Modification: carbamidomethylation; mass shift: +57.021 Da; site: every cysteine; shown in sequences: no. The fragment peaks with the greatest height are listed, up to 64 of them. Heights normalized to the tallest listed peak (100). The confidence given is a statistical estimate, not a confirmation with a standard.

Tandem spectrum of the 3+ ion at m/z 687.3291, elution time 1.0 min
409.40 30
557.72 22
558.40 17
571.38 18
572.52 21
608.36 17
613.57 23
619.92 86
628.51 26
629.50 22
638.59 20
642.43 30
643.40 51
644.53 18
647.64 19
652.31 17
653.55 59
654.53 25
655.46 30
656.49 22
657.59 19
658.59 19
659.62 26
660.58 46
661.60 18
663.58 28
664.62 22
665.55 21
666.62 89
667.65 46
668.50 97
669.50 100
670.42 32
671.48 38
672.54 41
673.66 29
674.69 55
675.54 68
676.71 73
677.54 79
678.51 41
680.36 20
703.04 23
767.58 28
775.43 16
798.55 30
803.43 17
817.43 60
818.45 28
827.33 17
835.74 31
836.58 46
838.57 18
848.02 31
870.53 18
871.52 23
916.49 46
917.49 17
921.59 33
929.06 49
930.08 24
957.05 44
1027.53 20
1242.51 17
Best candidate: TTGEHEVNFQVHSEVFAK as its M+1 isotope (likely); alternatively TTGEHEVDFQVHSEVFAK (unlikely)
Observed mass: 2058.965 Da (M+1 peak)
Fragment ions (first sequence): y6 680.36 | y7 +H 817.43 | y7++ 409.40 | y8 +V 916.49 | y12++ 703.04 | y13++ +E 767.58 | y14++ +H 835.74 | y14+++ 557.72 | y16++ +GE 929.06 | y16+++ 619.92 | b6 655.46 | b10++ 572.52 | b11 +V 1242.51 | b14++ +HSE 798.55 | b15++ +V 848.02 | b16++ +F 921.59 | b17++ +A 957.05 | b17+++ 638.59 | y11++ or y17+++ 653.55 | y7 isotope 818.45 | y8 isotope 917.49

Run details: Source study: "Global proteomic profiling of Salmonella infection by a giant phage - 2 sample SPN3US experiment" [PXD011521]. The study profiles the proteome of Salmonella enterica serovar Typhimurium cells infected with the giant phage SPN3US. It compares them with an uninfected culture at 20 minutes post infection. Each sample's gel lane was cut into six slices that were analysed separately. Protease used: trypsin. Measured on LTQ Orbitrap Velos. Fragment m/z values are accurate only to about 0.5.